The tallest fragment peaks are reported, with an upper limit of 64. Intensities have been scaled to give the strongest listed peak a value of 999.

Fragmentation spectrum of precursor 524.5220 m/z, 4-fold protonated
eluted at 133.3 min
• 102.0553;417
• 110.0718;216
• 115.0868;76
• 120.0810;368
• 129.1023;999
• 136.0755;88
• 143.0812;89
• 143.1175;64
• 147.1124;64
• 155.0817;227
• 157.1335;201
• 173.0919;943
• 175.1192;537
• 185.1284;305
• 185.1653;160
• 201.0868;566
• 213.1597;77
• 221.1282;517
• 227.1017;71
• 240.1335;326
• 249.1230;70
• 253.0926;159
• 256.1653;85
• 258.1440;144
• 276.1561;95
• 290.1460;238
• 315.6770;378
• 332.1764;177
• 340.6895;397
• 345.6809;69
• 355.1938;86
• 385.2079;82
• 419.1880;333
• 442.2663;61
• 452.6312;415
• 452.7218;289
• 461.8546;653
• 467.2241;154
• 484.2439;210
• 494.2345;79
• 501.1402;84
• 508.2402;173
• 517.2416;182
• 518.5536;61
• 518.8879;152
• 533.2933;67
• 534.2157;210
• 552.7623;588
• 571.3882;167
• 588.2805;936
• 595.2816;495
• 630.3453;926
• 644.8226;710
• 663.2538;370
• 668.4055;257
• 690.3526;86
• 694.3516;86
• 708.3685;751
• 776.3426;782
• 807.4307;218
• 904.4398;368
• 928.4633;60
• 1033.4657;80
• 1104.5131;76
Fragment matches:
175.1192	y1
290.1460	y2
419.1880	y3
534.2157	y4
663.2538	y5
776.3426	y6
904.4398	y7
452.7218	y7^2
1033.4657	y8
517.2416	y8^2
1104.5131	y9
552.7623	y9^2
588.2805	y10^2
644.8226	y11^2
694.3516	y12^2
467.2241	b4
595.2816	b5
708.3685	b6
807.4307	b7
508.2402	y8-H2O^2
690.3526	b6-H2O
345.6809	b6-H2O^2
115.0868	AA-CO internal
143.0812	AA internal
157.1335	LA-CO internal
173.0919	AE-CO internal
185.1284	LA internal
185.1653	LV-CO internal
201.0868	AE internal
213.1597	LV internal
240.1335	EK-H2O internal
253.0926	HD internal
256.1653	LAA internal
258.1440	EK internal
385.2079	LAAE internal
442.2663	AEKL internal
494.2345	LHDQ internal
102.0553	immonium E
110.0718	immonium H
What it could be:
1. TLHDQLVLAAEKLEDEDR: firm
Monoisotopic mass: 2094.0593 Da
Error: -0.2 ppm
Bonds covered: 14 of 17
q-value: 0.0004
From protein: Angiotensinogen (Agt, P11859)
Protein positions: 74-91
Taxon: Mus musculus
Precursor neutral mass: 2094.059 Da
Order not fixed by the main ion series: T1-D4

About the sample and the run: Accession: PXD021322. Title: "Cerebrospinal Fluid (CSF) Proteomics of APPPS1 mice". Derived from Mus musculus. Sample details: material: cerebrospinal fluid; time: adult. Digest: trypsin. For these measurements the instrument was Q Exactive and fragmentation was done by HCD.